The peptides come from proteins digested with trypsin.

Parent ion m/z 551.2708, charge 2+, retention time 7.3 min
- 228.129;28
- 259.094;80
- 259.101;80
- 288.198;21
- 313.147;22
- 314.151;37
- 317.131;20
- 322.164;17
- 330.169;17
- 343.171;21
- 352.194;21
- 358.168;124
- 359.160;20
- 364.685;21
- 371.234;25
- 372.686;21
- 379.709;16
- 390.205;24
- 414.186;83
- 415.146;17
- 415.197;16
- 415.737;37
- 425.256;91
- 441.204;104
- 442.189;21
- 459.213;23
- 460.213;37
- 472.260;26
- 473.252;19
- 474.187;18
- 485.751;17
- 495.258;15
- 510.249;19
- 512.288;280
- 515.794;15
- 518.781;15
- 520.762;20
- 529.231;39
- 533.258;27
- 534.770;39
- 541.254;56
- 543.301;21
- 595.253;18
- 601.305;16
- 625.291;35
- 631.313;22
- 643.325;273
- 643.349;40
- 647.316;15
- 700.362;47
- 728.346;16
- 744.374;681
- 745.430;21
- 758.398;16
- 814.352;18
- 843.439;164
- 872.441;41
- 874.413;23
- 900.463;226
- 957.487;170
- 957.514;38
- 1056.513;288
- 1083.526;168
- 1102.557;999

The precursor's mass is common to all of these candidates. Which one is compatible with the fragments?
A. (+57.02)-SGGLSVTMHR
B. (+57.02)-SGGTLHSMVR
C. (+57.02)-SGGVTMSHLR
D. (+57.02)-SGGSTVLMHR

The answer is C.

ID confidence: fairly confident, 85%
Marked peaks: y2 = 288.198, y3 = 425.256, y4 = 512.288, y5 = 643.325, y5++ = 322.164, y6 = 744.374, y6++ = 372.686, y7 = 843.439, y8 = 900.463, y9 = 957.487, b3 = 259.101, b4 = 358.168, b5 = 459.213, b8 = 814.352, y4-NH3 = 495.258, b5-H2O = 441.204